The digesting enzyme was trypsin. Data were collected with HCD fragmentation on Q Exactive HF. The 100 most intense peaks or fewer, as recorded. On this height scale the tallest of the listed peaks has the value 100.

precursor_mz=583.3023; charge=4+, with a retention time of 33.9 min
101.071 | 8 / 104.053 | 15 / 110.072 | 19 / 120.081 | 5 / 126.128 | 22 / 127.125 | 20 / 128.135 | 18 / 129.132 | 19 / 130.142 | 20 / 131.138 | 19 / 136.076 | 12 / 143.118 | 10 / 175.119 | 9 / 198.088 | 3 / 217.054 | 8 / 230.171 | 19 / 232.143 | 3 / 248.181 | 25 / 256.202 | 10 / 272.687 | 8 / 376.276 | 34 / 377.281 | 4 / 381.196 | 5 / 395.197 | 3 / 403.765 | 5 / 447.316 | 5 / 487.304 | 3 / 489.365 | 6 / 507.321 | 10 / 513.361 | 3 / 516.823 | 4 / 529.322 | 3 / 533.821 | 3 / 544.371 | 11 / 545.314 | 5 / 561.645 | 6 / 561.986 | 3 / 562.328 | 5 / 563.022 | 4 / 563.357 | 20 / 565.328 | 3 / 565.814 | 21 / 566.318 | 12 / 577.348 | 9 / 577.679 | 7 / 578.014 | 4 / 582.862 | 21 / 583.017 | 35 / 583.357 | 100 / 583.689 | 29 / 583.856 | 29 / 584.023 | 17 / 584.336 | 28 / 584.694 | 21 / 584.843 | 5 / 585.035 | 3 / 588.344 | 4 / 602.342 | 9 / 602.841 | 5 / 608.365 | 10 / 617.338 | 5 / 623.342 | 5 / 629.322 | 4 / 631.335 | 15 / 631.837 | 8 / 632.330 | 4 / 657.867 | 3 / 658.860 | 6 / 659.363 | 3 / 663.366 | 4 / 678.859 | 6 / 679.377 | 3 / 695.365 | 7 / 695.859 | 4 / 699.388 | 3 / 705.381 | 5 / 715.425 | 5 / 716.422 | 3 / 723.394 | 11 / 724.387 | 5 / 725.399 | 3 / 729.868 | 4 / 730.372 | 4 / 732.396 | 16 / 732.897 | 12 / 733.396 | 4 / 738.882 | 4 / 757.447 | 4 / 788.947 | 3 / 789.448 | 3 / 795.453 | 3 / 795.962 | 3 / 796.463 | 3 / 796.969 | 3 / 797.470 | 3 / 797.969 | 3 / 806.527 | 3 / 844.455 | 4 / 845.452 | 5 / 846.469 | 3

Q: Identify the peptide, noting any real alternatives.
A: {"[TMT6plex]-GRPM[Oxidation]VISSGMQSMDTMK[TMT6plex]": "almost certain"}

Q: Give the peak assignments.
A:
y1 +K[TMT6plex] 376.28
y2 +M 507.32
y3 +T 608.37
y4 +D 723.39
b9++ 565.81
b10++ +M 631.34
b11++ +Q 695.37
b12++ +S 738.88
y4-H2O 705.38
b12-NH3++ 730.37
imm Q 101.07
imm M 104.05
cleaved tag 230.17
reporter ion 126.13
reporter ion 127.13
reporter ion 128.14
reporter ion 129.13
reporter ion 130.14
reporter ion 131.14
y1 13C 377.28
b9++ 13C 566.32
b10++ 13C 631.84

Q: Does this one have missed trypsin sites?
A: Zero.

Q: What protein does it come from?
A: N-acetylneuraminate-9-phosphate synthase (Nans, A0A8I6GKW3), residues 150 to 166 (shared; other genes: 1).

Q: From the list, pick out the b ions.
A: b9, b10, b11 and b12.

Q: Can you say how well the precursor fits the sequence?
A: The mass error is +5.7 ppm, as the calculated m/z is 583.2990.